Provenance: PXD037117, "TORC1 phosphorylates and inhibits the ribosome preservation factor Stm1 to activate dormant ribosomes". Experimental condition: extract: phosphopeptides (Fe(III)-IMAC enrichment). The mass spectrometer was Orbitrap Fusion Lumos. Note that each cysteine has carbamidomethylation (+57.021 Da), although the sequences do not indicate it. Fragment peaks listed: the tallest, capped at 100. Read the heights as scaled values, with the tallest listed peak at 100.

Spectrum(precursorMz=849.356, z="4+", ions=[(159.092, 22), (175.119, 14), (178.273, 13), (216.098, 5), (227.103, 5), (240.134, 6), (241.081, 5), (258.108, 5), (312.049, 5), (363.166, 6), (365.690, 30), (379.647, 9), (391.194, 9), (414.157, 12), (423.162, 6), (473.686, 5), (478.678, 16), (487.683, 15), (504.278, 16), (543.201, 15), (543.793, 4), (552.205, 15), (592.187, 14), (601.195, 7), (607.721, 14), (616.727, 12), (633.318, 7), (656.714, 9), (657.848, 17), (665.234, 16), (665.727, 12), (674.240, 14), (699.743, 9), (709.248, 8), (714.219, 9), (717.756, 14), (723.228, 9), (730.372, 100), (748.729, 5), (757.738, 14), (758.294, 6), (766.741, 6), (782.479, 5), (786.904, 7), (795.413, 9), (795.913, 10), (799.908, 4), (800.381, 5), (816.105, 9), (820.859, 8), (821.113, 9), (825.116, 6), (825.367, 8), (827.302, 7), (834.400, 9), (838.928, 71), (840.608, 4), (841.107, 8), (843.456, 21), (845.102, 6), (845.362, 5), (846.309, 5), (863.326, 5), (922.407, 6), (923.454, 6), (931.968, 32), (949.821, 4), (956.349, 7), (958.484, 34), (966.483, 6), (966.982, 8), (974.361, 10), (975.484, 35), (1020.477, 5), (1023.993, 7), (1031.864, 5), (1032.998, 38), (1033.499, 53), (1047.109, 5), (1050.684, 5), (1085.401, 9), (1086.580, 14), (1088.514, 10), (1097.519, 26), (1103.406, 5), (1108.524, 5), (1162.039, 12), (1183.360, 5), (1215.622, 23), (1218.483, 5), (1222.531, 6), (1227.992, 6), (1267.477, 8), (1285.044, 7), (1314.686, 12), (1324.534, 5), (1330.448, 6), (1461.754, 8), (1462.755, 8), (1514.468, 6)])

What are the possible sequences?
EQHHEDS(+79.97)EEEDSWSQFVEKDLPELTDR
How sure: firm, 99%

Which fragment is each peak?
immonium W 159.092 | y_1 175.119 | SQ internal 216.098 | PE internal 227.103 | b_2-NH3 241.081 | b_2 258.108 | SQF internal 363.166 | y_6²⁺ 365.690 | b_6-H2O²⁺ 379.647 | y_3 391.194 | b_7-H3PO4²⁺ 423.162 | b_8-H3PO4²⁺ 487.683 | y_4 504.278 | y_9²⁺ 543.793 | b_9-H3PO4²⁺ 552.205 | b_9-H2O²⁺ 592.187 | b_9²⁺ 601.195 | b_10-H3PO4²⁺ 616.727 | y_5 633.318 | b_10-H2O²⁺ 656.714 | y_11²⁺ 657.848 | b_11-H3PO4²⁺ 674.240 | b_11-H2O²⁺ 714.219 | b_12-H3PO4²⁺ 717.756 | b_11²⁺ 723.228 | y_6 730.372 | b_12-H2O²⁺ 757.738 | b_12²⁺ 766.741 | y_13-NH3²⁺ 786.904 | y_13²⁺ 795.413 | y_13²⁺ 13C 795.913 | y_14²⁺ 838.928 | y_7 843.456 | precursor-NH3⁴⁺ 845.102 | precursor-NH3⁴⁺ 13C 845.362 | y_15-NH3²⁺ 923.454 | y_15²⁺ 931.968 | y_8 958.484 | y_16-H2O²⁺ 966.483 | y_16-H2O²⁺ 13C 966.982 | b_8-H3PO4 974.361 | y_16²⁺ 975.484 | y_17-H2O²⁺ 1023.993 | b_16-H2O²⁺ 1031.864 | y_17²⁺ 1032.998 | y_17²⁺ 13C 1033.499 | y_9 1086.580 | y_18-H2O²⁺ 1088.514 | y_18²⁺ 1097.519 | b_9-H3PO4 1103.406 | y_19²⁺ 1162.039 | b_9-H2O 1183.360 | y_10 1215.622 | b_20-H2O²⁺ 1267.477 | y_11 1314.686 | y_12 1461.754 | y_12 13C 1462.755 | b_12-H2O 1514.468

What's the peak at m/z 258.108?
At m/z 258.108 the ion is b_2, which denotes the first 2 residues (EQ), charge 1+.

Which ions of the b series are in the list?
b2, b9, b11 and b12.

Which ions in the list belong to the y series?
y1, y3, y4, y5, y6, y7, y8, y9, y10, y11, y12, y13, y14, y15, y16, y17, y18 and y19.

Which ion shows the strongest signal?
m/z 730.372 is due to y_6, that is, the last 6 residues (PELTDR), charge 1+.